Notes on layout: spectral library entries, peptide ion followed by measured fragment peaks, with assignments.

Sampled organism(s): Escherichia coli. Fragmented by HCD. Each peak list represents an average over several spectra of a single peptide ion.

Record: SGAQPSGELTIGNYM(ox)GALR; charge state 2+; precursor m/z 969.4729
101.071	54 Imm-Q
110.071	17
120.081	12
129.066	11
129.102	13
136.076	13 Imm-Y
145.061	61 b2
147.113	12
157.098	14
171.077	24
175.119	52 y1
185.092	19
187.072	10
200.103	34
216.098	84 b3
233.125	60
242.114	15 PSG internal
257.125	11 GAQ internal
274.103	19 SGE internal
288.204	13 y2
343.162	16
344.157	21 b4
353.146	12
371.156	51 PSGE internal
416.262	18 y4
484.241	17 PSGEL internal
567.279	20
662.364	11 y6-CH4SO
833.426	67 y8-CH4SO
897.425	42 y8
946.512	34 y9-CH4SO
1010.511	18 y9
1047.558	51 y10-CH4SO
1111.559	26 y10
1160.645	35 y11-CH4SO
1224.649	13 y11
1346.709	23 y13-CH4SO
1433.740	23 y14-CH4SO
1530.792	100 y15-CH4SO
1594.793	22 y15
Match confidence: 99%